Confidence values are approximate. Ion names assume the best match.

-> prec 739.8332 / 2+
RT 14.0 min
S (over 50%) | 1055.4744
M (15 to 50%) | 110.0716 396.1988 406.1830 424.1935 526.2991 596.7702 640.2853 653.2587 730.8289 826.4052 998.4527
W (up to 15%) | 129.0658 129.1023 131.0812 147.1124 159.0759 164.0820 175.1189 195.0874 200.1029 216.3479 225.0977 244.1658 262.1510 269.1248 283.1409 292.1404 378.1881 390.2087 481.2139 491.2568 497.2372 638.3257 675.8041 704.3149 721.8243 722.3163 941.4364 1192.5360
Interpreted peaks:
y11 1055.4744
y12++ 596.7702
a5 396.1988
b5 424.1935
y8 826.4052
y10 998.4527
H immonium 110.0716
y13++ 640.2853
prec-H2O++ 730.8289
b5-H2O 406.1830
b8 653.2587
y12 1192.5360
b6 481.2139
int(SH) 225.0977
y1 175.1189
y5 491.2568
y4 390.2087
y15++ 704.3149
y9 941.4364
y14++ 675.8041
y6 638.3257
int(AS-CO) 131.0812
int(AS) 159.0759
int(HG) 195.0874
y2 262.1510
b4-H2O 269.1248
b3 200.1029
b2 129.0658
Rank 1: AGASHGGDSTFTGASR
Estimated probability: 99%
Modified residues: none | Calculated monoisotopic mass: 1477.6546 Da | Cleavages seen: 13 of 15 | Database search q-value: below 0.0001 | Observed mass: 1477.652 Da

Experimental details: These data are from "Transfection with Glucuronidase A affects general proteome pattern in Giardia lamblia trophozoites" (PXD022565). The sample material stems from Giardia duodenalis assemblage B. The sample: strain: WBC6; material: trophozoites; genotype: wild type (untransfected); medium: modified TYI-S-33. Proteins were digested with trypsin. Instrument: Q Exactive HF; fragmentation: HCD.